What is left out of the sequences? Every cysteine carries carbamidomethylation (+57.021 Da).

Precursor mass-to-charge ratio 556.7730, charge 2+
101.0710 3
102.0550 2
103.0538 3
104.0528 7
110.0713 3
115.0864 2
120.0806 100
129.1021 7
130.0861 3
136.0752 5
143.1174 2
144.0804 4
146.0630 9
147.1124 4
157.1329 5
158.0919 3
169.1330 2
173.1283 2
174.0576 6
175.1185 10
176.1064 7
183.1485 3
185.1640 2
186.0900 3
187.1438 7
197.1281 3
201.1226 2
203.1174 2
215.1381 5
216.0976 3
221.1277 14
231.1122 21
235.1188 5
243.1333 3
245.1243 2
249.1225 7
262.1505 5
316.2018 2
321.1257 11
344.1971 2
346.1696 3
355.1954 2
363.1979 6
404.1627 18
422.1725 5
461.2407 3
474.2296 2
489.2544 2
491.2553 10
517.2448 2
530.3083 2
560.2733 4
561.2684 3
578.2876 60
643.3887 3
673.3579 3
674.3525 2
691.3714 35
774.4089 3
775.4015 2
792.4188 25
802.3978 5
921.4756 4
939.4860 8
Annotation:
175.1185: y1
262.1505: y2
363.1979: y3
491.2553: y4
578.2876: y5
691.3714: y6
792.4188: y7
939.4860: y8
174.0576: b1
321.1257: b2
422.1725: b3
158.0919: y1-NH3
245.1243: y2-NH3
346.1696: y3-NH3
474.2296: y4-NH3
560.2733: y5-H2O
673.3579: y6-H2O
774.4089: y7-H2O
921.4756: y8-H2O
461.2407: y8-H2O++
404.1627: b3-H2O
517.2448: b4-H2O
146.0630: a1
173.1283: internal-LS-CO
187.1438: internal-TL-CO
197.1281: internal-TL-H2O
201.1226: internal-LS
215.1381: internal-TL
216.0976: internal-SQ
221.1277: internal-FT-CO
231.1122: internal-FT-H2O
249.1225: internal-FT
101.0710: imm(Q)
104.0528: imm(M)
120.0806: imm(F)
Candidates, best first:
1) [Acetyl]-MFTLSQTSR (very strong, 99%)
Molecular formula: C47H77N13O16S
Error: -1.6 ppm
Bonds covered: 8 of 8
Stretches of unproven order: none

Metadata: Sampled organism(s): Homo sapiens. The method of fragmentation was HCD.